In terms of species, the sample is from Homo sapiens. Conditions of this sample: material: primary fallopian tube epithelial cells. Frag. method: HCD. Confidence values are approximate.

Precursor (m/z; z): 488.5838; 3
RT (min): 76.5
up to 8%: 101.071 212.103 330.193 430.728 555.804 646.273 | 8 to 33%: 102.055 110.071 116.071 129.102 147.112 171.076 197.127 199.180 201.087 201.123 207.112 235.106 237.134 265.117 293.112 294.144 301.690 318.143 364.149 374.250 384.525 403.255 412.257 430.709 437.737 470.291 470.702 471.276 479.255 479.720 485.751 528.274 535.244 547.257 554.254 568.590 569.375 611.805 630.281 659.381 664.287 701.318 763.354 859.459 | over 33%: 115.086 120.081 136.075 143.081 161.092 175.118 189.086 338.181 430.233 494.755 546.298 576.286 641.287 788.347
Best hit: [+42.0106]-KAAYEAELGDARK
Match probability: 0.75
Lower-ranked matches: K[+42.0106]AAYEAELGDARK - 0.15
These differ only in where the modification sits.
Protein match: Prelamin-A/C (LMNA, P02545)
Position in protein: 78-90
Measured neutral mass: 1462.730 Da
Peak annotations (first sequence): 147.112 [y1 +K], 374.250 [y3 +AR], 546.298 [y5 +GD], 659.381 [y6 +L], 330.193 [y6^2], 859.459 [y8 +AE], 430.233 [y8^2], 494.755 [y9^2 +E], 576.286 [y10^2 +Y], 384.525 [y10^3], 611.805 [y11^2 +A], 129.102 [y1-H2O], 485.751 [y9-H2O^2], 294.144 [b5-H2O^2], 788.347 [b7-NH3], 364.149 [int AYE], 102.055 [immonium E], 136.075 [immonium Y]